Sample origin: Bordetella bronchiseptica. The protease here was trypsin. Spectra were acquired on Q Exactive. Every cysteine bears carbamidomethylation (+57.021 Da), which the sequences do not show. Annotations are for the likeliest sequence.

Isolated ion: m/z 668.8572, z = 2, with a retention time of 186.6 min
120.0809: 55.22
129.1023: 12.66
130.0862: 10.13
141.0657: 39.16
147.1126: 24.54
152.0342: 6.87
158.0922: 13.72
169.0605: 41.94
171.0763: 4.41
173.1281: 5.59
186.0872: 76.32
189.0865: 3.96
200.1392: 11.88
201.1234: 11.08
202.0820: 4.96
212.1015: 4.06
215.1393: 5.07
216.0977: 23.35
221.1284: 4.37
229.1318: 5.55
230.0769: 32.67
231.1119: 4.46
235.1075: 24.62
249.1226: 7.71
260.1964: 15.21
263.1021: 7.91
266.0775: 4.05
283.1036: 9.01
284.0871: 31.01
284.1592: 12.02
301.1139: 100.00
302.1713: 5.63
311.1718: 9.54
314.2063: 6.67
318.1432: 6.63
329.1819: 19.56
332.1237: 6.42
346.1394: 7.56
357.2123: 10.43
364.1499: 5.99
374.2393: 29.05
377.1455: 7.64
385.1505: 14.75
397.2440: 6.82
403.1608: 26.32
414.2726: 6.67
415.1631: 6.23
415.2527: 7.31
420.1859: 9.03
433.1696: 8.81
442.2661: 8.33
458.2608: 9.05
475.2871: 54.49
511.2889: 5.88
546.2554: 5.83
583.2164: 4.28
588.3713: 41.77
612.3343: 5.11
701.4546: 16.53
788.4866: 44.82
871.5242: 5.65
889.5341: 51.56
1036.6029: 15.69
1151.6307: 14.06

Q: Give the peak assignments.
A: 120.08 imm. F, 129.10 y1-H2O, 130.09 y1-NH3, 147.11 y1, 158.09 a2, 169.06 b2-NH3, 171.08 TS-H2O internal, 173.13 SI-CO internal, 186.09 b2, 189.09 TS internal, 201.12 SI internal, 202.08 ND-CO internal, 215.14 LT internal, 216.10 TN internal, 221.13 FT-CO internal, 230.08 ND internal, 231.11 FT-H2O internal, 235.11 DF-CO internal, 249.12 FT internal, 260.20 y2, 263.10 DF internal, 283.10 b3-H2O, 284.09 b3-NH3, 284.16 TSI-H2O internal, 301.11 b3, 302.17 TSI internal, 311.17 LTN-H2O internal, 314.21 SIL internal, 329.18 LTN internal, 346.14 DFT-H2O internal, 357.21 y3-NH3, 364.15 DFT internal, 374.24 y3, 377.15 NDF internal, 415.25 TSIL internal, 442.27 ILTN internal, 458.26 y4-NH3, 475.29 y4, 588.37 y5, 701.45 y6, 788.49 y7, 871.52 y8-H2O, 889.53 y8, 1036.60 y9, 1151.63 y10

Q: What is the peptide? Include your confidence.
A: ANDFTSILTNIK
ID confidence: 99%
Alternatives: none found

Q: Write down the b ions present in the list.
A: b2 and b3.

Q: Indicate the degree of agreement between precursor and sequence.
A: The calculated m/z is 668.8590, so the error is -2.7 ppm.